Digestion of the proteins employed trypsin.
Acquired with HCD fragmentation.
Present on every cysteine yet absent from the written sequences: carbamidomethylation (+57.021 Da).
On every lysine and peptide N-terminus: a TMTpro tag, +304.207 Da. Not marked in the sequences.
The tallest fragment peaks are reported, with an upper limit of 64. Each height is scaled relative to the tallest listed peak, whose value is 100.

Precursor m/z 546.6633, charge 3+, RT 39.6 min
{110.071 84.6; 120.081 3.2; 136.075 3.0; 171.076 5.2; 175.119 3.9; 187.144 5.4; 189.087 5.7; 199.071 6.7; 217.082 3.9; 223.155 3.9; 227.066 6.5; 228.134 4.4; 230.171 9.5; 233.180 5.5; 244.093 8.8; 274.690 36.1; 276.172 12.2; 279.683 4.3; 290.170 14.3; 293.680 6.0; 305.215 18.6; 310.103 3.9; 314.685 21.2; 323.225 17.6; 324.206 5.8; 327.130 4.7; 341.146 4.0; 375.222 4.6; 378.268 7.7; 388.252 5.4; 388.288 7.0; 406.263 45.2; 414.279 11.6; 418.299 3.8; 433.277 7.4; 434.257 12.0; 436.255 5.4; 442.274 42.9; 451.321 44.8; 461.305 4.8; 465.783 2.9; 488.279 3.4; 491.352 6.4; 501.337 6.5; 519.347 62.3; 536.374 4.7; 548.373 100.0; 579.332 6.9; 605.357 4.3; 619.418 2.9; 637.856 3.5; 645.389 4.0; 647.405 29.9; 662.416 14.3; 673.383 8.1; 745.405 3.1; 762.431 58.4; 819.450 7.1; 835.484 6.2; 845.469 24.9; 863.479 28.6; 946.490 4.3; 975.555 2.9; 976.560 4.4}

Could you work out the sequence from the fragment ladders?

From precursor m/z 546.6633 and charge 3+, the neutral mass comes to 1636.968 Da.

y ions: C-terminus first, starting mass water plus a proton (19.018):
y1 451.321: +432.303 = K(+304.21)
y2 548.373: +97.052 = P
y3 662.416: +114.043 = N
From: last y ion; to: whole peptide (MH+); difference: 975.56 = an open gap

Stepping through the b ions from the N-terminus, beginning from a proton (1.007):
b1 406.263: +405.256 = T with the terminal +304.21
b2 519.347: +113.084 = L/I
b3 647.405: +128.058 = Q
b4 762.431: +115.026 = D
b5 863.479: +101.048 = T
b6 976.560: +113.081 = L/I
Delta mass, final b ion to full peptide (MH+ minus water): 643.40 = an open gap

The matching sequence is TIQDTLNPK, which has a calculated mass of 1636.965 Da. The steps do not tell L from I, so the letters chosen there are not shown by the ladders.

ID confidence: 99%
Ion assignments: y1 451.321; y2 548.373; y2 2+ 274.690; y3 662.416; y4 2+ 388.252; b1 406.263; b2 519.347; b3 647.405; b4 762.431; b5 863.479; b6 976.560; y3-NH3 645.389; b2-H2O 501.337; b4-NH3 745.405; b5-H2O 845.469; a1 378.268; a2 491.352; a5 835.484; int. DT-CO 189.087; int. DT-H2O 199.071; int. DT 217.082; int. LN 228.134; int. QD 244.093; whole tag 305.215